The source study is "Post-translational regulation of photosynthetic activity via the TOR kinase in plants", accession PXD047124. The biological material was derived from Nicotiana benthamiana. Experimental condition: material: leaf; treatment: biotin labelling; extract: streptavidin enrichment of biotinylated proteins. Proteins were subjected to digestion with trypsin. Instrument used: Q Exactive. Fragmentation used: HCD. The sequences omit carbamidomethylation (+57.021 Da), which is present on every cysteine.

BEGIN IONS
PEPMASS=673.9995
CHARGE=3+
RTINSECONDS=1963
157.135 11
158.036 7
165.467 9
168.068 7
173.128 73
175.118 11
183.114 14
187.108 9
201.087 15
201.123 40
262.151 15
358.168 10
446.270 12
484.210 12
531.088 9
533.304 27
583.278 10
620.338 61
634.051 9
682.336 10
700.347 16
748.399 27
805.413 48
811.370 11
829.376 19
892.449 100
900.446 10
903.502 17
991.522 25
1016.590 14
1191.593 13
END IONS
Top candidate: SIEGDVVEAEVSGQSSAISR
Confidence: firm
Alternative assignments: none
Mods: none | Molecular formula: C82H138N24O35 | Monoisotopic mass: 2018.9756 Da | Error: +0.5 ppm | Bond coverage: 13 of 19 | Measured neutral mass: 2018.977 Da | Cleavage: one end was not made by the enzyme | Order not fixed by the main ion series: S1-I2, E3-V7, A17-I18
What each peak is:
175.118: y1
262.151: y2
446.270: y4
533.304: y5
620.338: y6
748.399: y7
805.413: y8
892.449: y9
991.522: y10
1191.593: y12
201.123: b2
700.347: b7
900.446: b9
183.114: b2-H2O
484.210: b5-H2O
583.278: b6-H2O
682.336: b7-H2O
811.370: b8-H2O
173.128: a2
187.108: int. VS
201.087: int. EA